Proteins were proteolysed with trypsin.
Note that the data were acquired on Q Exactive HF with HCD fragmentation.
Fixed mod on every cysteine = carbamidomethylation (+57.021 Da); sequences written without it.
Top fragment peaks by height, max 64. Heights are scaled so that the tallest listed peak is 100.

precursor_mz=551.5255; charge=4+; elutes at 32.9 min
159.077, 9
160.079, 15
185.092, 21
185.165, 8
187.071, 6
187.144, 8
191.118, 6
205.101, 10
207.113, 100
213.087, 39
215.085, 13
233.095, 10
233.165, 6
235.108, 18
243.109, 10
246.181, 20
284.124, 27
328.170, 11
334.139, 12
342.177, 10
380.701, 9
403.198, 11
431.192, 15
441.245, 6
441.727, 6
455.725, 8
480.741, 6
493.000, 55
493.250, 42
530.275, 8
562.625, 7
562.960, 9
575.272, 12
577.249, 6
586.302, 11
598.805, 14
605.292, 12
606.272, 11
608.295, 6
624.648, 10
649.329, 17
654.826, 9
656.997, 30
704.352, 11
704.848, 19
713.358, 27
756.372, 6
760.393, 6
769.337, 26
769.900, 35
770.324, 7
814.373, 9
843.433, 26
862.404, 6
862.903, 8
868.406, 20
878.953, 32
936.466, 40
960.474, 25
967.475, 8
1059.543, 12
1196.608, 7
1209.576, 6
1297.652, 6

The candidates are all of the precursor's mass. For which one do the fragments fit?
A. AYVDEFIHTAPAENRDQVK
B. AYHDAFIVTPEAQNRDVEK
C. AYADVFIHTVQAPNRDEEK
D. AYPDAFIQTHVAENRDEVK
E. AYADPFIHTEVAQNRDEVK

Option D, AYPDAFIQTHVAENRDEVK.

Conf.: 99%
Ion assignments: 246.181 (y2), 760.393 (y6), 380.701 (y6(2+)), 960.474 (y8), 480.741 (y8(2+)), 1059.543 (y9), 530.275 (y9(2+)), 1196.608 (y10), 598.805 (y10(2+)), 1297.652 (y11), 649.329 (y11(2+)), 713.358 (y12(2+)), 769.900 (y13(2+)), 843.433 (y14(2+)), 562.625 (y14(3+)), 878.953 (y15(2+)), 586.302 (y15(3+)), 936.466 (y16(2+)), 624.648 (y16(3+)), 656.997 (y17(3+)), 493.000 (y17(4+)), 235.108 (b2), 704.352 (y12-H2O(2+)), 704.848 (y12-NH3(2+)), 207.113 (a2), 159.077 (internal DA-CO), 185.092 (internal PD-CO), 187.071 (internal DA), 213.087 (internal PD), 284.124 (internal PDA), 334.139 (internal DAF), 431.192 (internal PDAF), 493.250 (y17(4+) iso1), 562.960 (y14(3+) iso1)
Likely interfering peptide: MTLVGGQVVYGNHAHA (3+, m/z 551.94): 233.095 (b2), 606.272 (y6), 769.337 (y7), 868.406 (y8), 967.475 (y9), 1209.576 (y12)